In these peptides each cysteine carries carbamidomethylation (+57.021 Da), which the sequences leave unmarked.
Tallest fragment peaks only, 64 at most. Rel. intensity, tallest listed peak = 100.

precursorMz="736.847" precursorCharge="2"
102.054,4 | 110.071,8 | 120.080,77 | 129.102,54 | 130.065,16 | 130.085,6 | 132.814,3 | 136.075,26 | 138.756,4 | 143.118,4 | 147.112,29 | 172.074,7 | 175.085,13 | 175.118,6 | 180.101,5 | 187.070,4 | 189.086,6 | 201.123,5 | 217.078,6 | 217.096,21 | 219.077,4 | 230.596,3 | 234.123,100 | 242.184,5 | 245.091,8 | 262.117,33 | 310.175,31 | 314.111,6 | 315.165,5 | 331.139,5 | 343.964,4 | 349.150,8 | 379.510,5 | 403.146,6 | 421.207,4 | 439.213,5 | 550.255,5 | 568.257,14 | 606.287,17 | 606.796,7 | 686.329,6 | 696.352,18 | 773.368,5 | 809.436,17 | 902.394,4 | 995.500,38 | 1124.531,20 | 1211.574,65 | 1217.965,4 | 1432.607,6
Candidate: NFSEGELKEEYK (prob. 99%)
Calculated monoisotopic mass: 1471.6831 Da
Intensity explained: 78%
Bonds covered: 9 of 11
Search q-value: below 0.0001
Protein: C-type lectin domain-containing protein (MEDL_35885, A0A8S3SVR4)
Taxon: Mytilus edulis
Neutral mass: 1471.679 Da
Fragment matches: immonium E 102.05; immonium F 120.08; y1-H2O 129.10; y1-NH3 130.09; immonium Y 136.08; y1 147.11; internal-EG 187.07; a2 234.12; internal-LK 242.18; b2-NH3 245.09; b2 262.12; y2 310.18; b3-H2O 331.14; b3 349.15; internal-SEGE 403.15; y3-H2O 421.21; y3 439.21; y4 568.26; y10++ 606.29; y5 696.35; y6 809.44; y8 995.50; y9 1124.53; y10 1211.57

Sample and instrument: Sample: Mytilus edulis. Conditions of this sample: material: digestive gland mitochondria; extract: phosphoprotein enrichment; treatment: normoxic control. Digested with trypsin. Instrument used: Q Exactive.